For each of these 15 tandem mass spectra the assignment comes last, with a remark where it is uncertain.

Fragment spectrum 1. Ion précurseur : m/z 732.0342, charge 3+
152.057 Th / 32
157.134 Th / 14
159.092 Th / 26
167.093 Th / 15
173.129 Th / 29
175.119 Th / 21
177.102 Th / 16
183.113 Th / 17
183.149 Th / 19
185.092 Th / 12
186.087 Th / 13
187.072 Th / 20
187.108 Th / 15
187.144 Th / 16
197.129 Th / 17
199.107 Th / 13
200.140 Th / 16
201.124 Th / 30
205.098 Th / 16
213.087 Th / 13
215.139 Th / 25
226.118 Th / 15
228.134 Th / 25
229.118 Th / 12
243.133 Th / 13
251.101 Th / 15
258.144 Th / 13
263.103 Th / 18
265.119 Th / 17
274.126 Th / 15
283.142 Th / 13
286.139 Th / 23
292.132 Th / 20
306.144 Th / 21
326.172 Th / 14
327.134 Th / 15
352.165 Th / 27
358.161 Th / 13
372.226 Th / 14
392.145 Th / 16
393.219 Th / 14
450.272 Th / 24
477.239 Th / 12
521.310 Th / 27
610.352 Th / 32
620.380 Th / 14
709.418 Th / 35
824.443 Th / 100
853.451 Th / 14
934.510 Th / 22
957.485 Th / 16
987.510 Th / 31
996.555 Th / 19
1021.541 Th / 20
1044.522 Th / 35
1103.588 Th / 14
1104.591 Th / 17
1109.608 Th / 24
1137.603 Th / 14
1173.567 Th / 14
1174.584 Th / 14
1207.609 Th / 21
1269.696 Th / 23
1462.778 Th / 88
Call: (cam)-RPWLVDYGESGEQVAGFVK
Conf.: 0.55
Other candidates: none
Assigned peaks: Imm-W (159.092) | y3 2+ (197.129) | internal VAG (228.134) | y4 (450.272) | y5 (521.310) | b4 (610.352) | y6 (620.380) | b5 (709.418) | b6 (824.443) | y9 (934.510) | b7 (987.510) | y10 (1021.541) | b8 (1044.522) | b9 (1173.567) | y12 (1207.609)

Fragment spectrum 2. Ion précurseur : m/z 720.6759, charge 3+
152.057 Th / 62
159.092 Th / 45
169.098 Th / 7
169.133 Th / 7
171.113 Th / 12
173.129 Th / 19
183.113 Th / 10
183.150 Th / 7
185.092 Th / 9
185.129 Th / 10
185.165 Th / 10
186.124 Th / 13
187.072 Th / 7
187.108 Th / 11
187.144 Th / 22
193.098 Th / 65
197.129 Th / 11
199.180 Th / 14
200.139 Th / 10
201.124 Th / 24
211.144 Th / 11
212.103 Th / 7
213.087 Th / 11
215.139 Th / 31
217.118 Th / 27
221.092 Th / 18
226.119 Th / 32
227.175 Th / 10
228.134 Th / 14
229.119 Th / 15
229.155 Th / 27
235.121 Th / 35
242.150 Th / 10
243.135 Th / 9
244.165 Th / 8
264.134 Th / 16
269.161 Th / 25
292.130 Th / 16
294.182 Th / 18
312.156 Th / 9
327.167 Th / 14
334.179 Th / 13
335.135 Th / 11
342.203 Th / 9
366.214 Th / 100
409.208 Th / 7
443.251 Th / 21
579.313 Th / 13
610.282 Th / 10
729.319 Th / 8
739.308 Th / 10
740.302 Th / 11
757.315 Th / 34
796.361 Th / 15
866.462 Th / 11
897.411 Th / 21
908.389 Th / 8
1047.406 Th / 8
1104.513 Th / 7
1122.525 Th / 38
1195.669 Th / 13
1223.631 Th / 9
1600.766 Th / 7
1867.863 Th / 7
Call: GYIWNYGALPQTWEDPHL
Conf.: 0.90
Other candidates: none
Backbone bonds with an ion: 8 of 17 | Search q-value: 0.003 | Protein match: Inorganic pyrophosphatase 2, mitochondrial (Ppa2, Q91VM9) | Stretches of unproven order: G1-Y2, W4-L9, P10-Q11, E14-D15, H17-L18
Assigned peaks: Imm-W (159.092) | a2 (193.098) | b2 (221.092) | internal GAL (242.150) | y2 (269.161) | internal YGA (292.130) | internal PQT (327.167) | b3 (334.179) | internal NYG (335.135) | y3 (366.214) | y5 (610.282) | internal PQTWED (757.315) | y6 (796.361) | y7 (897.411) | b8-NH3 (908.389) | y9-H2O (1104.513) | y9 (1122.525)

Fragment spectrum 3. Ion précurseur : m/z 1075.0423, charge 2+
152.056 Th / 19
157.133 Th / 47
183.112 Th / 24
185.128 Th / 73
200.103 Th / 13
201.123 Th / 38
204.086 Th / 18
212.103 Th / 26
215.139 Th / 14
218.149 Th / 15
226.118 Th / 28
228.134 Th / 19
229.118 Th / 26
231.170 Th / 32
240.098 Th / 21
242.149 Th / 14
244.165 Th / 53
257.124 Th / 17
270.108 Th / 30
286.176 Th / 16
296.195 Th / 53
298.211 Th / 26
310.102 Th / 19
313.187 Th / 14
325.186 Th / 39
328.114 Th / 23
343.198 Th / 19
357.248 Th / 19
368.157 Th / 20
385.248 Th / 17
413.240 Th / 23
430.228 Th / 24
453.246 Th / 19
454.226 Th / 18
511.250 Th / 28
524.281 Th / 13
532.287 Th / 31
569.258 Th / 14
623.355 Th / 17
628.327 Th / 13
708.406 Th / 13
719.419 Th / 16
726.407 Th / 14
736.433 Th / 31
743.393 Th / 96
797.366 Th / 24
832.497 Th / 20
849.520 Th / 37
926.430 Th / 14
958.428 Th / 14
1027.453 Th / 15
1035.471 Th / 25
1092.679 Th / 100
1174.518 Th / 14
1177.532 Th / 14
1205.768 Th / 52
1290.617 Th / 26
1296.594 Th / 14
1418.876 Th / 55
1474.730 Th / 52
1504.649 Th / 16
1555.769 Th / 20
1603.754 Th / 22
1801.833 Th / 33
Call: ALLDSQFSYQHAIEESVVL
Conf.: 0.80
Other candidates: none
Assigned peaks: a2 (157.133) | b2 (185.128) | y2 (231.170) | internal SVV (286.176) | b3 (298.211) | b4 (413.240) | b6 (628.327) | y16 2+ (926.430) | b11 (1290.617) | b13 (1474.730) | b14 (1603.754) | b16-H2O (1801.833)

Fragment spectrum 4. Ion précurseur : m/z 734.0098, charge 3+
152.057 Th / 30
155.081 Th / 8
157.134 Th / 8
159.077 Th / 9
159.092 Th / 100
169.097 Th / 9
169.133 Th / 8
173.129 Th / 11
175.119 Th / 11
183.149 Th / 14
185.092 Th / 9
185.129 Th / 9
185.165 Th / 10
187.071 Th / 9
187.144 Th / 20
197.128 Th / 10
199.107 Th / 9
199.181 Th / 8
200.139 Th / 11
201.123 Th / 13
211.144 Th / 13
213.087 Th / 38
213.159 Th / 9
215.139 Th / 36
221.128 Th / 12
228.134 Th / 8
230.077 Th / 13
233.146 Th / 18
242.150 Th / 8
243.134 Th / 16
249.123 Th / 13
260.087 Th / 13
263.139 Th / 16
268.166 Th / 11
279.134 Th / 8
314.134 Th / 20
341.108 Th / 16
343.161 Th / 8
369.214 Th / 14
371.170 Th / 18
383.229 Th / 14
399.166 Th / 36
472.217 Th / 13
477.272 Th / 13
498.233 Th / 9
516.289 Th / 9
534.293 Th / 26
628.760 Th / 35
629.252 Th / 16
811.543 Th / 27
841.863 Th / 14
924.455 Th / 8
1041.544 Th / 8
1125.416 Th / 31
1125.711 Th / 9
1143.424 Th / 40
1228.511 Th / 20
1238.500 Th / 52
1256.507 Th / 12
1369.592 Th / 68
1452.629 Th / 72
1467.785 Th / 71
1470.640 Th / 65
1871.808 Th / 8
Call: DGSFHHTC(cam)GGSLITPDWVLT
Conf.: 0.90
Other candidates: none
Backbone bonds with an ion: 7 of 19 | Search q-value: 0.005 | Protein match: Chymotrypsin-like elastase family member 3B (Cela3b, Q9CQ52) | Stretches of unproven order: D1-S3, F4-S11, P15-D16, W17-V18, L19-T20
Assigned peaks: Imm-W (159.092) | internal SL-CO (173.129) | internal PD-CO (185.092) | internal VL-CO (185.165) | internal TP (199.107) | internal SL (201.123) | internal PD (213.087) | internal VL (213.159) | y2-H2O (215.139) | y2 (233.146) | b3 (260.087) | internal TPD (314.134) | internal PDW (399.166) | internal PDWV (498.233) | b12 2+ (628.760) | b16 2+ (841.863) | b11-H2O (1125.416) | b11 (1143.424) | a12 (1228.511) | b12-H2O (1238.500) | b12 (1256.507) | b13 (1369.592) | b14-H2O (1452.629) | b14 (1470.640)

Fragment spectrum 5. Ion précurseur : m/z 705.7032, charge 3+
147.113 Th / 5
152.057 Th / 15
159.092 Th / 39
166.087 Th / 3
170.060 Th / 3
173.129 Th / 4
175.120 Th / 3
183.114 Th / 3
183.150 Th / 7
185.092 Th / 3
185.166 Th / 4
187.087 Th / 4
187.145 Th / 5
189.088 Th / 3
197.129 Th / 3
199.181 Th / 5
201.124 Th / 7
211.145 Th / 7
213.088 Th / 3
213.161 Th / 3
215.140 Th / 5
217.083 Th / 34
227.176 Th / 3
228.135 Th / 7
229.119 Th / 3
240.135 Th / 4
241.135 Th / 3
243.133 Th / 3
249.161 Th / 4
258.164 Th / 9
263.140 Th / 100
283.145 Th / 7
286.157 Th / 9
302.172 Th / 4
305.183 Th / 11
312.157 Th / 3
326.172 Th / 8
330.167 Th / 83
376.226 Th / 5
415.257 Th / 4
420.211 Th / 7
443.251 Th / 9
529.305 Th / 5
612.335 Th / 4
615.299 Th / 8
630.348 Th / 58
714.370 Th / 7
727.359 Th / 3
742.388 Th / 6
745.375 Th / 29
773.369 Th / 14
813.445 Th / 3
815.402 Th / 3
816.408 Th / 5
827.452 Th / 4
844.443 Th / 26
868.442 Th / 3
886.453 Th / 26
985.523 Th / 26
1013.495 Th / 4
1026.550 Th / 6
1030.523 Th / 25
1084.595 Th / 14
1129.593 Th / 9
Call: no reliable match

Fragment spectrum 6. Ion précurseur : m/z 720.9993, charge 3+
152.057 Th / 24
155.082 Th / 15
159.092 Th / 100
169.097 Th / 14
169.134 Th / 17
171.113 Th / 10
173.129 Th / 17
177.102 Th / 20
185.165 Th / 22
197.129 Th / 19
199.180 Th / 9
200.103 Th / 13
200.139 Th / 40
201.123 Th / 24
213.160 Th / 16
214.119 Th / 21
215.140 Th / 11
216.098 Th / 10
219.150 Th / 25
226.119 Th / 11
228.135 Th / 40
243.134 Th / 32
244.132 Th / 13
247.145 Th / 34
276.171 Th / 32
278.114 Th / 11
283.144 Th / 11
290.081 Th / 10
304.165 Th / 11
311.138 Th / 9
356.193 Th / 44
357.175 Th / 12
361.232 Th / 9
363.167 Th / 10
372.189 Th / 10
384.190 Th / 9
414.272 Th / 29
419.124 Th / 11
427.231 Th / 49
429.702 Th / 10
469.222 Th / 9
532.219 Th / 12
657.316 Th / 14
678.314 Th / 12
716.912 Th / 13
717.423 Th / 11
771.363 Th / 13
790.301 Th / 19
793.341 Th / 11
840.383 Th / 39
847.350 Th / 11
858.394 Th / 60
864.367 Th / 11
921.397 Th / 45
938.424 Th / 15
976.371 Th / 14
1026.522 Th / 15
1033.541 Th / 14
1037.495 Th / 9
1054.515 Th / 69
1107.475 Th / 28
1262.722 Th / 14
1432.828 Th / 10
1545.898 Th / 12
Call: FVIHC(cam)NSPVWGADKC(cam)EEL
Conf.: 0.99
Other candidates: none
Backbone bonds with an ion: 9 of 17 | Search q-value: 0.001 | Protein match: Core histone macro-H2A.1 (Macroh2a1, Q9QZQ8) | Stretches of unproven order: F1-V2, I3-C5, P8-V9, K14-L18
Assigned peaks: Imm-W (159.092) | internal PV-CO (169.134) | internal VI-CO (185.165) | internal PV (197.129) | internal VI (213.160) | a2 (219.150) | y2-H2O (243.134) | b2 (247.145) | internal C(cam)E (290.081) | internal GADK (372.189) | internal C(cam)EE (419.124) | b7 2+ (429.702) | b8-H2O 2+ (469.222) | b5 (657.316) | y5 (678.314) | b6 (771.363) | y6 (793.341) | b7-H2O (840.383) | y7-NH3 (847.350) | b7 (858.394) | y7 (864.367) | y8 (921.397) | b8-NH3 (938.424) | a9 (1026.522) | b9-NH3 (1037.495) | b9 (1054.515) | y9 (1107.475)

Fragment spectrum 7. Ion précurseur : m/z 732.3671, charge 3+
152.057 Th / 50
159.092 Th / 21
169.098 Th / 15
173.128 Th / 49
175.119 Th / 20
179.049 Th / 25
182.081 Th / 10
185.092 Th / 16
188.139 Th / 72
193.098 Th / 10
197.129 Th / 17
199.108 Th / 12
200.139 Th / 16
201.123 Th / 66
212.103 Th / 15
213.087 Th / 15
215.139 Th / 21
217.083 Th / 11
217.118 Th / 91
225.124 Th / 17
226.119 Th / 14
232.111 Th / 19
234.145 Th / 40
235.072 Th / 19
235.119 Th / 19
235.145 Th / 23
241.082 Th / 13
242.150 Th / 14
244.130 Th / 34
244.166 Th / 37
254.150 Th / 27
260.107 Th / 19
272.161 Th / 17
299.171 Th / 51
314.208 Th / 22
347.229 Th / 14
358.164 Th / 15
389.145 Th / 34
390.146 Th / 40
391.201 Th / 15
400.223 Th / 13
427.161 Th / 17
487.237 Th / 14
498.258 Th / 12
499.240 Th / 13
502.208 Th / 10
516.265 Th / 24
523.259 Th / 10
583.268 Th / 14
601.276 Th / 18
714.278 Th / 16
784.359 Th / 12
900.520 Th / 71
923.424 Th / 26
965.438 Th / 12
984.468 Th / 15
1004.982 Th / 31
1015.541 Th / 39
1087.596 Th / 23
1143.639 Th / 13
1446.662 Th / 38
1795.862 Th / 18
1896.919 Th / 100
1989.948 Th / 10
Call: (cam)-LQTASDESYKDPTNIQLSK
Conf.: 0.35
Other candidates: none
Assigned peaks: y2-NH3 (217.118) | y2 (234.145) | b2 (299.171) | y3 (347.229) | b3 (400.223) | y8 (900.520) | y9 (1015.541) | y10 (1143.639) | y16 (1795.862) | y17 (1896.919)

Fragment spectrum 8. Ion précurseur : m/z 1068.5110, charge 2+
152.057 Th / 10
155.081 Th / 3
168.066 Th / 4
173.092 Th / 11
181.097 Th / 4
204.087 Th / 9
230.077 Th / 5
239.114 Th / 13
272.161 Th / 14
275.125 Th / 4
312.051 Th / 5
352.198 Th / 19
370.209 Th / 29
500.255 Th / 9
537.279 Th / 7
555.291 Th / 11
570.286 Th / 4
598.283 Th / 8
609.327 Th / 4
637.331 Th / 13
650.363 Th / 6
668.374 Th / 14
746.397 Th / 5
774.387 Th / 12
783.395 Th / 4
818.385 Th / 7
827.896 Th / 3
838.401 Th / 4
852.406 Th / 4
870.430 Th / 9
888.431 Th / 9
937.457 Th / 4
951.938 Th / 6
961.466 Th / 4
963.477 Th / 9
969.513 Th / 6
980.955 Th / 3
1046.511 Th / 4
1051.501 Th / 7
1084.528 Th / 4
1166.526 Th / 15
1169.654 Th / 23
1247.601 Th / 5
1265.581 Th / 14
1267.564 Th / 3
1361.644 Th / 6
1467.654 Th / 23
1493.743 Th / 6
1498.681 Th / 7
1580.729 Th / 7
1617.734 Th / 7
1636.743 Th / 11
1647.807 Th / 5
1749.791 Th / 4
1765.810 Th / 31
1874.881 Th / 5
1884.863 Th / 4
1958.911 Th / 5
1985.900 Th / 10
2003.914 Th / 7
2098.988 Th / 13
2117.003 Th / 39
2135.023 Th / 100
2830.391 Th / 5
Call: THTM(ox)EGKLHDPEGMGIIPR as its M+1 isotope
Conf.: 0.30
Other candidates: none
Assigned peaks: b2 (239.114) | y9 (969.513) | b18 2+ (980.955) | b9 (1051.501) | y10 (1084.528) | b10 (1166.526) | prec (2135.023)

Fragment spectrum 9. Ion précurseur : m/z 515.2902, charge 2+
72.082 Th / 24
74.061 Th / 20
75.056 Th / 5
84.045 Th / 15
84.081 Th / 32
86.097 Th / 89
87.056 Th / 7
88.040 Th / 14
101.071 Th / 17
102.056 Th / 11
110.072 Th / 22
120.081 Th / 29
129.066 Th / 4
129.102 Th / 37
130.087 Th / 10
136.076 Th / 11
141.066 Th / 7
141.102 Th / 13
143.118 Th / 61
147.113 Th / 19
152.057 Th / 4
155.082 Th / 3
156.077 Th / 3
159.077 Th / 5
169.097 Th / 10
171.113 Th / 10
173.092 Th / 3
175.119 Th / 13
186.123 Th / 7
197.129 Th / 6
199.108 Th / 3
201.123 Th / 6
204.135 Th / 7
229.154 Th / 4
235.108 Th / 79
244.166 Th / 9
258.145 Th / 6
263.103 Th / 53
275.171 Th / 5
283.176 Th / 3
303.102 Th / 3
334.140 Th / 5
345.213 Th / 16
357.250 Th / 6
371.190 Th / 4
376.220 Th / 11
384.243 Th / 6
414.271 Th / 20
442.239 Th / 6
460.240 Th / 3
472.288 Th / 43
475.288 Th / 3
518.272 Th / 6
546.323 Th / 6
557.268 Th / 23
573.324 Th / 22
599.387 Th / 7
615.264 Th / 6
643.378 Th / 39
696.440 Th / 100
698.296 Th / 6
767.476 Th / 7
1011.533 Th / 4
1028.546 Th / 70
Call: DFAPGK(cam)PLK
Conf.: 0.55
Other candidates: none
Assigned peaks: Imm-K-NH3 (84.081) | Imm-L/I (86.097) | a1 (88.040) | Imm-F (120.081) | y1-H2O (129.102) | y1-NH3 (130.087) | y1 (147.113) | a2 (235.108) | b2 (263.103) | b3 (334.140) | y3 (357.250) | y7 2+ (384.243) | b8 2+ (442.239) | y5 (599.387) | y6 (696.440) | y7 (767.476)

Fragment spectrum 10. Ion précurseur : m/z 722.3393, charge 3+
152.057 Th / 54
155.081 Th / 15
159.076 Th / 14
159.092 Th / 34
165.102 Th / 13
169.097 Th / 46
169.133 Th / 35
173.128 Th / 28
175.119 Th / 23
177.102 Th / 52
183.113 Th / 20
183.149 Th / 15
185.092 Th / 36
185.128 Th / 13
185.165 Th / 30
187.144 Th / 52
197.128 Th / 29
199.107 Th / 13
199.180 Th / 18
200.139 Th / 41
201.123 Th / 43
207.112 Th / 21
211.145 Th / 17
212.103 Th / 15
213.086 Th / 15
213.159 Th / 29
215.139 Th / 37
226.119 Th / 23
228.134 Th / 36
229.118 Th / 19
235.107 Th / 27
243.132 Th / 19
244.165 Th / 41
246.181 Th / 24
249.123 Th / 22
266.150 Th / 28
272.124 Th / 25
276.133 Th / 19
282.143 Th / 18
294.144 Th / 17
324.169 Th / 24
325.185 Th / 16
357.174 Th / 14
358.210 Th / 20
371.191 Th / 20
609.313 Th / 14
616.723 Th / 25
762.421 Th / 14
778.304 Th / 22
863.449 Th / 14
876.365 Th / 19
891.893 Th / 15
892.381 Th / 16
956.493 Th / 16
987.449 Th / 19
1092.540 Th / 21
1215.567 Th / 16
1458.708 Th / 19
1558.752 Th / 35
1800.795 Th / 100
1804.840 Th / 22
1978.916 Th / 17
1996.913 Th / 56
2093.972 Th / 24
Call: unidentified

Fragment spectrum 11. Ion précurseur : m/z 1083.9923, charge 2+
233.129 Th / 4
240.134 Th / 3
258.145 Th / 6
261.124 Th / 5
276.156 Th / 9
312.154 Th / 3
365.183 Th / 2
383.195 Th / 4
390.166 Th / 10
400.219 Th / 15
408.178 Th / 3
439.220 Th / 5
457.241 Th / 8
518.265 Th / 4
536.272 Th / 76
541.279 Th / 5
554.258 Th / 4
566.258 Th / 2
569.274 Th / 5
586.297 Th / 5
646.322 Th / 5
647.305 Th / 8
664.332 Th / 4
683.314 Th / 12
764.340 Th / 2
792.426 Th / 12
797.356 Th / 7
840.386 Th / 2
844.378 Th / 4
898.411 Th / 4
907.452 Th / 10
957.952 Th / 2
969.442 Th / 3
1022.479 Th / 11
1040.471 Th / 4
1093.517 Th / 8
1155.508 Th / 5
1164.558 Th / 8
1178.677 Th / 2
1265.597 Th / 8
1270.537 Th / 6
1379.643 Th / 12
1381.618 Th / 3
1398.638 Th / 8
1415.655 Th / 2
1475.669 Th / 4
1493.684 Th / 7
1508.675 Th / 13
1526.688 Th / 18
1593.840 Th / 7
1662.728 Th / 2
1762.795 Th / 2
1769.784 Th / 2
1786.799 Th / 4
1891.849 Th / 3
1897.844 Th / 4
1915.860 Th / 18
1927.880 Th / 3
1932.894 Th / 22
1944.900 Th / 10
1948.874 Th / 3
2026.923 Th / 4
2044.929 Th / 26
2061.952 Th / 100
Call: (cam)-LGEMWNNTAADDKQPYEK
Conf.: 0.60
Other candidates: LGEM(cam)WNNTAADDKQPYEK, 0.10
The site of the modification is ambiguous.
Assigned peaks under the best match: y2-H2O (258.145) | y2 (276.156) | internal PYE (390.166) | y3 (439.220) | y4-H2O (518.265) | y4 (536.272) | y5-H2O (646.322) | y5-NH3 (647.305) | y5 (664.332) | y6 (792.426) | y14 2+ (840.386) | y7 (907.452) | y8 (1022.479) | y9 (1093.517) | y10 (1164.558) | y11 (1265.597) | y12 (1379.643) | y13-H2O (1475.669) | y13 (1493.684) | y14-NH3 (1662.728)

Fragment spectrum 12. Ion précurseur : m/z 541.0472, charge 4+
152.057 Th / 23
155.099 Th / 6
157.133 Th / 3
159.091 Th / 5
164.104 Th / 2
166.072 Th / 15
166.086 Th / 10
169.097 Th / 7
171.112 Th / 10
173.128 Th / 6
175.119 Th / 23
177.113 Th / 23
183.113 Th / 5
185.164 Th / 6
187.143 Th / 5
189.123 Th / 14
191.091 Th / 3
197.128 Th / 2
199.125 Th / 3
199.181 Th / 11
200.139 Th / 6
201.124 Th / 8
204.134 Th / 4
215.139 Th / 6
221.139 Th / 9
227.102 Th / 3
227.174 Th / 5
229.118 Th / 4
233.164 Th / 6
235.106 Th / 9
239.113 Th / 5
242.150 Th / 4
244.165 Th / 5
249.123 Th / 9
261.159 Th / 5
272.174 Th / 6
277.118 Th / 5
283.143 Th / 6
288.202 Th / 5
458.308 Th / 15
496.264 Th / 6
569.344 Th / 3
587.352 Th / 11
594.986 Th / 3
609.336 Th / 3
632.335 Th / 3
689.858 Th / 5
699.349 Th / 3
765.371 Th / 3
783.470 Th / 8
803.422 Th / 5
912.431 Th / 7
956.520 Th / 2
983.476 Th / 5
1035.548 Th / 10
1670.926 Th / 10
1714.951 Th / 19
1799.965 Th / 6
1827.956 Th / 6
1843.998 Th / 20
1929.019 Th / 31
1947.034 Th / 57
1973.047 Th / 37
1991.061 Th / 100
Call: GIFEALRPLETLPVEGLIR + a calcium ion in place of two protons (+37.947 Da) (site open)
Conf.: 0.40
Other candidates: none
Assigned peaks: b2 (171.112) | y1 (175.119) | y2 (288.202) | y4 (458.308) | y5-H2O (569.344) | y5 (587.352) | b12 2+ (689.858) | y7 (783.470) | y15 (1714.951) | y16 (1843.998) | y17-H2O (1973.047) | y17 (1991.061)

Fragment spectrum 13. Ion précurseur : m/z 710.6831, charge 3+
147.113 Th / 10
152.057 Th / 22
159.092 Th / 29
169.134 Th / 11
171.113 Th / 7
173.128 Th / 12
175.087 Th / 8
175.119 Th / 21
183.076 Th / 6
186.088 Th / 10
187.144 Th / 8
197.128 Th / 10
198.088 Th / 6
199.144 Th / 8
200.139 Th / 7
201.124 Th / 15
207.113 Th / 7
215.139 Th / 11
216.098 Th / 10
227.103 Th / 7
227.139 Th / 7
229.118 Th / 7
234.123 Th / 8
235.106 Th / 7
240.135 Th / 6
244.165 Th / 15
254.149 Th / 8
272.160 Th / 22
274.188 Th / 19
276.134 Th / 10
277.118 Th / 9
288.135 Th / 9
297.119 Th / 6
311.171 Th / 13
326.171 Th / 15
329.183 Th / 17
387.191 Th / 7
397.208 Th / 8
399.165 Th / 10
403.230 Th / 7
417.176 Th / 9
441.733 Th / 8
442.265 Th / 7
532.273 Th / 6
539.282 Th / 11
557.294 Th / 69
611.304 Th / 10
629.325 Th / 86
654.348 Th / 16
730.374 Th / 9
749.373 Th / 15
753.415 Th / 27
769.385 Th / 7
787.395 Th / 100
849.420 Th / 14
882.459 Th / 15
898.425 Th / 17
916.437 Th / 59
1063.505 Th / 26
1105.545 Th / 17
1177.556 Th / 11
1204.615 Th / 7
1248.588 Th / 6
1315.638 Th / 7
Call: (cam)-ITGLDPVEANFEGTPEEVR
Conf.: 0.90
Other candidates: none
Backbone bonds with an ion: 18 of 18 | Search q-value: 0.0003 | Protein match: Inactive pancreatic lipase-related protein 1 (Pnliprp1, Q5BKQ4) | Stretches of unproven order: none
Assigned peaks: internal PV-CO (169.134) | b1 (171.113) | y1 (175.119) | internal AN (186.088) | internal PV (197.128) | internal LD-CO (201.124) | internal PE (227.103) | internal LD (229.118) | a2 (244.165) | b2-H2O (254.149) | b2 (272.160) | y2 (274.188) | internal FE (277.118) | b3-H2O (311.171) | internal LDP (326.171) | b3 (329.183) | internal TGLD (387.191) | internal PVEA (397.208) | y3 (403.230) | b4 (442.265) | y4 (532.273) | b5-H2O (539.282) | b5 (557.294) | y5 (629.325) | b6 (654.348) | y6 (730.374) | b7 (753.415) | y7-H2O (769.385) | y7 (787.395) | b8 (882.459) | y8-H2O (898.425) | y8 (916.437) | y9 (1063.505) | y10 (1177.556) | y11 (1248.588)

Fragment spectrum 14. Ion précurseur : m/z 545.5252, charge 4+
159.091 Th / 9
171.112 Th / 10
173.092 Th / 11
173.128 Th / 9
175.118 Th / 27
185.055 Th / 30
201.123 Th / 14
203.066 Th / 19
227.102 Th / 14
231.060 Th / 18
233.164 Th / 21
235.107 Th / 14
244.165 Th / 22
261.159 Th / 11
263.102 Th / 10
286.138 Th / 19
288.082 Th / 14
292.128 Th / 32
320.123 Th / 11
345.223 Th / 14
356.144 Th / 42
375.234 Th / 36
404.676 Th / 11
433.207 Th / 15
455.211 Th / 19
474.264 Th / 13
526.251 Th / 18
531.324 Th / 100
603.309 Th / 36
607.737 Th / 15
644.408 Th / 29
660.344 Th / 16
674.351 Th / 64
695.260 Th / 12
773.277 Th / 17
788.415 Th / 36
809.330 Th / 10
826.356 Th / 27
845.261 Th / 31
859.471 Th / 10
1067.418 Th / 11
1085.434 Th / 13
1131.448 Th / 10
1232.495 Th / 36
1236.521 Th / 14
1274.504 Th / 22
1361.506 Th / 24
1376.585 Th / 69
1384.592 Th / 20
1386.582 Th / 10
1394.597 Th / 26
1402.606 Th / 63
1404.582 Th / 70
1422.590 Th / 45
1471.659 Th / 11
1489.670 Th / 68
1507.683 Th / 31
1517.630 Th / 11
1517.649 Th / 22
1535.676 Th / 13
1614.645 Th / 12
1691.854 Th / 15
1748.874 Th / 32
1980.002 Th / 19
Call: EASVTPSNLWGGQGLLGVSIR with a calcium ion in place of two protons (+37.947 Da) (unlocalised)
Conf.: 0.40
Other candidates: none
Assigned peaks: Imm-W (159.091) | y1 (175.118) | internal TPS (286.138) | y3 (375.234) | y5 (531.324) | y6 (644.408) | a14 (1394.597) | b14-H2O (1404.582) | b14 (1422.590) | a15 (1507.683) | b15 (1535.676)

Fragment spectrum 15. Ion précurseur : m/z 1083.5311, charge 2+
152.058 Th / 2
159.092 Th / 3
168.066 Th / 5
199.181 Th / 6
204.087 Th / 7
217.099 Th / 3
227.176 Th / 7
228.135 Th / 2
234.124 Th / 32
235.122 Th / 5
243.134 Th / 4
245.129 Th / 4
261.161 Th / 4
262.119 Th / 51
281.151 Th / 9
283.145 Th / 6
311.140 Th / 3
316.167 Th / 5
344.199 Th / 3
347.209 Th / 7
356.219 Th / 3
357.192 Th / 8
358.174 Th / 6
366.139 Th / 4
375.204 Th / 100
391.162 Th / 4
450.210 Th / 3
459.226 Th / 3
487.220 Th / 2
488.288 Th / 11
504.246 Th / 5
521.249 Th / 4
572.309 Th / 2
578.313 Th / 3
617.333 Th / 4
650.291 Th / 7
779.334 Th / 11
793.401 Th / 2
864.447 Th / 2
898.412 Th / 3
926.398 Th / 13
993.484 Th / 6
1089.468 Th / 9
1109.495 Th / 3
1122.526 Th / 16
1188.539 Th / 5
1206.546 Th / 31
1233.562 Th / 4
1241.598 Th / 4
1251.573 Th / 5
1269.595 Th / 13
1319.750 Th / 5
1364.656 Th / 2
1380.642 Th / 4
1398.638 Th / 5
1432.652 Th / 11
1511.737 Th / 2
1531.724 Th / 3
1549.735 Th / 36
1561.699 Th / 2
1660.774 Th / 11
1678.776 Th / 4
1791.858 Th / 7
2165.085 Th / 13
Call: NFLIEPFVPHSQAEEFYV
Conf.: 0.90
Other candidates: none
Backbone bonds with an ion: 7 of 17 | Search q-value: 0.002 | Protein match: ATP-citrate synthase (Acly, Q91V92) | Stretches of unproven order: N1-F2, P6-V8, H10-F16, Y17-V18
Assigned peaks: internal LI-CO (199.181) | internal LI (227.176) | a2 (234.124) | internal IE (243.134) | internal PF (245.129) | internal FL (261.161) | b2 (262.119) | y2 (281.151) | internal FY-CO (283.145) | internal FY (311.140) | internal PFV (344.199) | a3 (347.209) | internal LIE (356.219) | b3-H2O (357.192) | b3-NH3 (358.174) | b3 (375.204) | internal PHSQ (450.210) | b4 (488.288) | internal PHSQA (521.249) | internal PFVPH (578.313) | b5 (617.333) | internal PHSQAE (650.291) | y9 (1109.495) | y10-H2O (1188.539) | y10 (1206.546) | y13-H2O (1531.724) | y13 (1549.735) | y14-H2O (1660.774) | y14 (1678.776) | y15 (1791.858)

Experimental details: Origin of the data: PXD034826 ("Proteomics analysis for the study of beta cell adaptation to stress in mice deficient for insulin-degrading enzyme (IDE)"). The origin of the sample is Mus musculus. Protease for the digest: trypsin. The peptides were measured on timsTOF. Note that fragments of known charge are reported as if singly charged.